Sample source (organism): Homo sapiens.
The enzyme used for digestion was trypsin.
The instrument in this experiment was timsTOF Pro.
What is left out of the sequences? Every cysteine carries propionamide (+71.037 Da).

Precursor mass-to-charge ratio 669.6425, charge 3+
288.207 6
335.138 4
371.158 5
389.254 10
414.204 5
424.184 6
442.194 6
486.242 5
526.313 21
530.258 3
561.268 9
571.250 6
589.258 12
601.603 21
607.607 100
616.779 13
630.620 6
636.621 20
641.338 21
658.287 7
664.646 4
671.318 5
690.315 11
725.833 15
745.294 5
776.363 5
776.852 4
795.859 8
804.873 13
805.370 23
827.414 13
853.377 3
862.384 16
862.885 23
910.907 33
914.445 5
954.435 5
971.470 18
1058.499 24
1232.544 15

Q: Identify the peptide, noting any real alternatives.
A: VSPDGTAFCSGSWDHTLR
Conf.: 0.99

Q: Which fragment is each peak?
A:
| m/z | ion |
|---|---|
| 288.207 | y2 |
| 389.254 | y3 |
| 526.313 | y4 |
| 641.338 | y5 |
| 827.414 | y6 |
| 414.204 | y6(2+) |
| 914.445 | y7 |
| 971.470 | y8 |
| 486.242 | y8(2+) |
| 1058.499 | y9 |
| 1232.544 | y10 |
| 616.779 | y10(2+) |
| 690.315 | y11(2+) |
| 725.833 | y12(2+) |
| 776.363 | y13(2+) |
| 804.873 | y14(2+) |
| 862.384 | y15(2+) |
| 910.907 | y16(2+) |
| 607.607 | y16(3+) |
| 954.435 | y17(2+) |
| 636.621 | y17(3+) |
| 795.859 | y14-H2O(2+) |
| 853.377 | y15-H2O(2+) |
| 371.158 | PDGT internal |
| 442.194 | PDGTA internal |
| 805.370 | y14(2+)+i |
| 862.885 | y15(2+)+i |